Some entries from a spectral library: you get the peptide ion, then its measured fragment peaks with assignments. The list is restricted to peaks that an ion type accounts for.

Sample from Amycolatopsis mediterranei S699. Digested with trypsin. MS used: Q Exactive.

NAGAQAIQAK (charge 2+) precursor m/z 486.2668
BEGIN PEAKS
m/z: 158.092 intensity: 100 label: a2
m/z: 786.445 intensity: 78 label: y8
m/z: 186.087 intensity: 73 label: b2
m/z: 530.330 intensity: 39 label: y5
m/z: 101.071 intensity: 30 label: immonium Q
m/z: 243.108 intensity: 29 label: b3
m/z: 129.102 intensity: 28 label: y1-18
m/z: 346.207 intensity: 27 label: y3
m/z: 86.097 intensity: 26 label: immonium L/I
m/z: 84.081 intensity: 24 label: immonium K-17
m/z: 459.290 intensity: 23 label: y4
m/z: 328.160 intensity: 21 label: AGAQ internal
m/z: 658.388 intensity: 21 label: y6
m/z: 147.113 intensity: 21 label: y1
m/z: 641.360 intensity: 19 label: y6-17
m/z: 218.150 intensity: 19 label: y2
m/z: 729.422 intensity: 17 label: y7
m/z: 87.056 intensity: 17 label: a1
m/z: 84.045 intensity: 14 label: immonium Q-17
m/z: 200.103 intensity: 12 label: AQ internal
m/z: 328.199 intensity: 10 label: y3-18
m/z: 329.182 intensity: 6 label: y3-17
m/z: 441.244 intensity: 6 label: QAIQ internal
m/z: 313.186 intensity: 6 label: QAI internal
m/z: 257.125 intensity: 6 label: GAQ internal
END PEAKS
Conf.: 99%

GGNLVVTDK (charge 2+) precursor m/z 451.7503
BEGIN PEAKS
m/z: 129.102 intensity: 100 label: y1-18
m/z: 86.097 intensity: 60 label: immonium L/I
m/z: 462.255 intensity: 54 label: y4
m/z: 72.081 intensity: 52 label: immonium V
m/z: 561.325 intensity: 47 label: y5
m/z: 87.056 intensity: 43 label: a2
m/z: 229.093 intensity: 35 label: b3
m/z: 363.186 intensity: 32 label: y3
m/z: 147.112 intensity: 24 label: y1
m/z: 84.081 intensity: 21 label: immonium K-17
m/z: 115.050 intensity: 15 label: b2
m/z: 262.138 intensity: 13 label: y2
m/z: 130.086 intensity: 10 label: y1-17
m/z: 314.180 intensity: 6 label: a4
m/z: 342.177 intensity: 6 label: b4
END PEAKS
Conf.: 99%

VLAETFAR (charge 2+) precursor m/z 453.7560
BEGIN PEAKS
m/z: 694.351 intensity: 100 label: y6
m/z: 185.165 intensity: 98 label: a2
m/z: 86.097 intensity: 94 label: immonium L/I
m/z: 72.081 intensity: 90 label: immonium V
m/z: 213.159 intensity: 35 label: b2
m/z: 494.271 intensity: 25 label: y4
m/z: 623.313 intensity: 24 label: y5
m/z: 175.119 intensity: 19 label: y1
m/z: 807.432 intensity: 14 label: y7
m/z: 120.081 intensity: 9 label: immonium F
m/z: 157.133 intensity: 8 label: LA-28 internal
m/z: 185.128 intensity: 8 label: LA internal
m/z: 393.223 intensity: 6 label: y3
m/z: 102.055 intensity: 4 label: immonium E
m/z: 201.087 intensity: 4 label: AE internal
m/z: 376.196 intensity: 4 label: y3-17
m/z: 158.092 intensity: 4 label: y1-17
m/z: 676.342 intensity: 4 label: y6-18
m/z: 84.045 intensity: 3 label: immonium E-18
m/z: 229.128 intensity: 3 label: y2-17
m/z: 302.134 intensity: 3 label: AET internal
m/z: 74.060 intensity: 3 label: immonium T
m/z: 284.196 intensity: 3 label: b3
m/z: 605.300 intensity: 3 label: y5-18
END PEAKS
Conf.: 99%